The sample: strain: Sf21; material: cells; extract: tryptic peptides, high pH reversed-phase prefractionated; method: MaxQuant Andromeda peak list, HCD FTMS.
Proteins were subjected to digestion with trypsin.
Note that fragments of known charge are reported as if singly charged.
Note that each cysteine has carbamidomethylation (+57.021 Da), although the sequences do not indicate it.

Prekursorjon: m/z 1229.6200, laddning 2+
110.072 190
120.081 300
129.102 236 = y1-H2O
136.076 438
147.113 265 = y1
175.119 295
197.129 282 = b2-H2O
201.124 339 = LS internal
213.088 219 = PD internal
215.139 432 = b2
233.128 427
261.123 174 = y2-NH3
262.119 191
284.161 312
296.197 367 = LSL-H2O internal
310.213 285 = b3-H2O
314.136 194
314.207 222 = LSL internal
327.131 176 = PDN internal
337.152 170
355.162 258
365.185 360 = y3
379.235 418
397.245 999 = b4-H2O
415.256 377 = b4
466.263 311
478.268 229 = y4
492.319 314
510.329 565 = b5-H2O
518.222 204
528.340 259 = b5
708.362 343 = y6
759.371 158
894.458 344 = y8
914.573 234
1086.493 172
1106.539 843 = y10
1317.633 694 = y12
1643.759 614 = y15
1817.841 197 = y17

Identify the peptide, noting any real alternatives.
ITLSLLSSPDNPNPDSVTELSMK
Confidence: 0.99

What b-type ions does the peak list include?
b2, b4 and b5.

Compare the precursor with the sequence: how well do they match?
theoretical_mz=1229.6227; error=-2.2 ppm.

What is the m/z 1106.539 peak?
Identity of m/z 1106.539: y10 - the last 10 residues (PDSVTELSMK), charge 1+.

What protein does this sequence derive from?
Trafficking protein particle complex subunit 11 (LOC118265818, A0A9R0CZH8, Spodoptera frugiperda), residues 773 to 795; number of other genes with the same peptide: 1.